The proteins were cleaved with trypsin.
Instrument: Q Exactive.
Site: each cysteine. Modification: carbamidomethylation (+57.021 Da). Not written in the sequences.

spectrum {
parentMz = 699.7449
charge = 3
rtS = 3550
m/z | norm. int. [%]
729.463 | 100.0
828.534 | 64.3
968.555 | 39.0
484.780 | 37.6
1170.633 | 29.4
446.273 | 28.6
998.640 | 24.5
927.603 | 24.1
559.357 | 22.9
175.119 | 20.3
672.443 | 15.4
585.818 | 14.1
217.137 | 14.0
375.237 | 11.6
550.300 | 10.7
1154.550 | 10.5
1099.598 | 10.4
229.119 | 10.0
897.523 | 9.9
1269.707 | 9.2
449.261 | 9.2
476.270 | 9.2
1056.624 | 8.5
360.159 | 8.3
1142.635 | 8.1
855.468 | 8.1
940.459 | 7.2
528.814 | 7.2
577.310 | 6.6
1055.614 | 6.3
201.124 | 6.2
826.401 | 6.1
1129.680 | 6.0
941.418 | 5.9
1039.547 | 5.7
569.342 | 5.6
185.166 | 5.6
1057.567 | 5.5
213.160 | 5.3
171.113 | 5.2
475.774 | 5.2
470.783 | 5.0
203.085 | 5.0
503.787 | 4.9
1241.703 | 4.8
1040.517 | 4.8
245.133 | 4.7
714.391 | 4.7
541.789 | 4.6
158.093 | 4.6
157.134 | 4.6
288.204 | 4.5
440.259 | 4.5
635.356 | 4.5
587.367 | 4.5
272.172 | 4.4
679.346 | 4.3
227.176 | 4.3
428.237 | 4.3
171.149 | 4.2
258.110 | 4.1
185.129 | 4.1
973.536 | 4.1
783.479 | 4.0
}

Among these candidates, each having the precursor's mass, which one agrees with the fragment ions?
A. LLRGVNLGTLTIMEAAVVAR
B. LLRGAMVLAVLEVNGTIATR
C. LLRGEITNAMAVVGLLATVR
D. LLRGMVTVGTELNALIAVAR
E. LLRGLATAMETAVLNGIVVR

Candidate C: LLRGEITNAMAVVGLLATVR. For the b and y ions, the match counts are 2 for A, 2 for B, 23 for C, 2 for D and 2 for E.

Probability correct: 0.99
Ion assignments: y7 (729.463); y8 (828.534); b9 (968.555); b9(2+) (484.780); b11 (1170.633); y4 (446.273); y10 (998.640); y9 (927.603); y5 (559.357); y1 (175.119); y6 (672.443); b11(2+) (585.818); y3 (375.237); b10(2+) (550.300); b10 (1099.598); b8 (897.523); b12 (1269.707); b8(2+) (449.261); b9-17(2+) (476.270); a11 (1142.635); b11-17(2+) (577.310); int. TV (201.124); y11 (1129.680); b5 (569.342); int. AV (171.113); b9-18(2+) (475.774); int. AM (203.085); a12 (1241.703); b10-17(2+) (541.789); y1-17 (158.093); int. LA-28 (157.134); b8-18(2+) (440.259); b12(2+) (635.356); b2 (227.176); int. LA (185.129); b7 (783.479)
Likely interfering peptide: MLDVNFFDELR (2+), giving b2 (245.133); y2 (288.204); b3 (360.159); y5 (679.346); y7 (940.459); y9 (1154.550)